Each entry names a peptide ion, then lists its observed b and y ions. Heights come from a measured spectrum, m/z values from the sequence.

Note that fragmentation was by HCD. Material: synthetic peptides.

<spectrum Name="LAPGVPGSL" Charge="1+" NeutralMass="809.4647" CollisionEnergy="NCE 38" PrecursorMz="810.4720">
<peak_mz>132.102 185.128 219.134 276.155 282.181 339.203 373.208 438.271 472.277 626.351</peak_mz>
<h>40 40 190 90 10 80 999 20 30 40</h>
<ion>"y1" "b2" "y2" "y3" "b3" "b4" "y4" "b5" "y5" "y7"</ion>
</spectrum>

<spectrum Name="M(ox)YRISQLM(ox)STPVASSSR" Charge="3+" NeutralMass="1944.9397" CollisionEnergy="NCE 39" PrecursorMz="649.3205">
<peak_mz>175.119 262.151 349.183 352.190 398.195 436.215 446.230 454.737 467.207 507.252 528.254 576.290 580.291 606.321 640.319 667.323 703.373 795.382 804.421 891.453 908.466 1151.573</peak_mz>
<h>250 30 40 60 70 90 30 20 60 320 30 30 50 160 30 90 999 350 70 180 180 40</h>
<ion>"y1" "y2" "y3" "y7++" "b6++" "y4" "y9++" "b7++" "b3" "y5" "b8++" "y11++" "b4" "y6" "y12++" "b5" "y7" "b6" "y8" "y9" "b7" "y11"</ion>
</spectrum>

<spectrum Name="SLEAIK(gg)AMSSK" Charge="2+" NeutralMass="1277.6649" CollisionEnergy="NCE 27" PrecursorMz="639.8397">
<peak_mz>147.113 201.123 234.145 321.177 330.166 401.203 452.217 514.287 523.254 539.782 765.392 878.476 949.514 1078.556</peak_mz>
<h>470 829 170 260 529 539 240 160 470 470 959 749 999 889</h>
<ion>"y1" "b2" "y2" "y3" "b3" "b4" "y4" "b5" "y5" "y9++" "y6" "y7" "y8" "y9"</ion>
</spectrum>

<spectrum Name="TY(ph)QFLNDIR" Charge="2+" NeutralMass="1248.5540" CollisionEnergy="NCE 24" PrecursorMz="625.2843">
<peak_mz>175.119 288.203 345.085 403.230 453.246 473.143 517.273 574.760 620.212 630.357 733.296 777.425 847.339 905.484 962.366 1075.450 1148.514</peak_mz>
<h>190 709 999 180 40 649 629 40 450 629 180 799 50 869 130 30 90</h>
<ion>"y1" "y2" "b2" "y3" "y7++" "b3" "y4" "y8++" "b4" "y5" "b5" "y6" "b6" "y7" "b7" "b8" "y8"</ion>
</spectrum>

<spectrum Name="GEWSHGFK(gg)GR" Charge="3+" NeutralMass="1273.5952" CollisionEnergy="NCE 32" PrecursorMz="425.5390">
<peak_mz>175.119 187.071 232.140 311.177 408.217 451.733 474.278 544.773 609.294 621.347 678.368 815.427 902.459</peak_mz>
<h>70 210 140 30 909 410 140 230 10 270 999 170 120</h>
<ion>"y1" "b2" "y2" "y4++" "y6++" "y7++" "y3" "y8++" "y9++" "y4" "y5" "y6" "y7"</ion>
</spectrum>